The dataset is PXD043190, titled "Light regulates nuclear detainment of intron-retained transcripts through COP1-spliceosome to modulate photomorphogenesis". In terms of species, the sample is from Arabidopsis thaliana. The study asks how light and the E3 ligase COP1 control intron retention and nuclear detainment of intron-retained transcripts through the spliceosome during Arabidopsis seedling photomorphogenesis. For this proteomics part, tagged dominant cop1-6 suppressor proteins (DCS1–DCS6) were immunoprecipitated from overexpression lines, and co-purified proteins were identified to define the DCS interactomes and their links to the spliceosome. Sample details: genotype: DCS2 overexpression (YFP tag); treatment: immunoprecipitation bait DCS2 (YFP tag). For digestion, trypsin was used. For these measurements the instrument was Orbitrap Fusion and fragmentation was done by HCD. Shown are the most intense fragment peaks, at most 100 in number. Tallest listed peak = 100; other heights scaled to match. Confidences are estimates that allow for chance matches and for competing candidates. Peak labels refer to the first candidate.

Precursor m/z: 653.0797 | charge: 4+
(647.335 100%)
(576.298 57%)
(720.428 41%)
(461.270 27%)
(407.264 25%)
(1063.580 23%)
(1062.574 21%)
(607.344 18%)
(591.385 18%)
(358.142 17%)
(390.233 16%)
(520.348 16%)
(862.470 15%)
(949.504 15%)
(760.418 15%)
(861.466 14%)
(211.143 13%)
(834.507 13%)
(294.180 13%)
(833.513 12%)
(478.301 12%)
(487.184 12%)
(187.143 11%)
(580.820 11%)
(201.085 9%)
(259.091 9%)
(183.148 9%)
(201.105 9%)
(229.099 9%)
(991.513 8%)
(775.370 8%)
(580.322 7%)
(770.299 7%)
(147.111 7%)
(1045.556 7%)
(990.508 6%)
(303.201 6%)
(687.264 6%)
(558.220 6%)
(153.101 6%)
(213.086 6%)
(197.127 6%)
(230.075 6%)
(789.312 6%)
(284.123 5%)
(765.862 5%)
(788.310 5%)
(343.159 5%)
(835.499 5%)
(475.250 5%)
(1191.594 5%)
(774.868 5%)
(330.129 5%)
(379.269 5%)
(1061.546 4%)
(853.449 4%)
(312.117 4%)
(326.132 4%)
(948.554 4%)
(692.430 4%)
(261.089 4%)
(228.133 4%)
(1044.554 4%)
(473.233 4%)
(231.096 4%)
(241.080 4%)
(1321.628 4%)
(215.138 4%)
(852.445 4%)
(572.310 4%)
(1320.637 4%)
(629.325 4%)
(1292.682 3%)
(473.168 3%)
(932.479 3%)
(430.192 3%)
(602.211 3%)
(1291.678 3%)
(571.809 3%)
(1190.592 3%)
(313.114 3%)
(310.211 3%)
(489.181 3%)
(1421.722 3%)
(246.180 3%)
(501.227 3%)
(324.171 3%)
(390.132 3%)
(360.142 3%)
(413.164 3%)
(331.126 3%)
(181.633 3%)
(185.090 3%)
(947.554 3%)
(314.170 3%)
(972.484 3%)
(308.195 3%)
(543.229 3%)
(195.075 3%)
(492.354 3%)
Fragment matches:
m/z 147.111: y1 +K
m/z 246.180: y2 +V
m/z 303.201: y3 +G
m/z 390.233: y4 +S
m/z 461.270: y5 +A
m/z 576.298: y6 +N[Deamidated]
m/z 647.335: y7 +A
m/z 324.171: y7 2+
m/z 760.418: y8 +I
m/z 861.466: y9 +T
m/z 990.508: y10 +E
m/z 1061.546: y11 +A
m/z 1190.592: y12 +E
m/z 211.143: b2 +IP
m/z 308.195: b3 +P
m/z 407.264: b4 +V
m/z 520.348: b5 +L
m/z 591.385: b6 +A
m/z 720.428: b7 +E
m/z 833.513: b8 +L
m/z 947.554: b9 +N
m/z 1062.574: b10 +D
m/z 629.325: y7-H2O
m/z 1045.556: b10-NH3
m/z 183.148: a2
m/z 379.269: a4
m/z 492.354: a5
m/z 692.430: a7
m/z 185.090: int DP-CO
m/z 187.143: int TI-CO
m/z 197.127: int PV
m/z 201.085: int AE
m/z 201.105: int PM-CO
m/z 213.086: int DP
m/z 215.138: int TI
m/z 228.133: int LN
m/z 229.099: int PM
m/z 230.075: int ND
m/z 231.096: int ET
m/z 241.080: int EE-H2O
m/z 259.091: int EE
m/z 261.089: int ME
m/z 294.180: int PPV
m/z 310.211: int PVL
m/z 312.117: int EEA-H2O
m/z 314.170: int LAE
m/z 330.129: int EEA
m/z 331.126: int N[Deamidated]ASG
m/z 343.159: int LND
m/z 358.142: int PME
m/z 390.132: int MEE
m/z 473.168: int DPME
m/z 478.301: int PPVLA
m/z 487.184: int PMEE
m/z 558.220: int PMEEA
m/z 607.344: int PPVLAE
m/z 687.264: int PMEEAE
m/z 862.470: y9 isotope
m/z 1063.580: b10 isotope
What it could be:
  IPPVLAELNDPMEEAETIAN[Deamidated]ASGVK [0.99]
Modified residues: deamidation on N20
Elemental formula: C113H185N27O41S
Monoisotopic mass: 2608.2942 Da
Error: -1.7 ppm
Bond coverage: 21 of 24
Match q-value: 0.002
Precursor neutral mass: 2608.290 Da
Order not shown by the fragments: I1-P2, P11-E13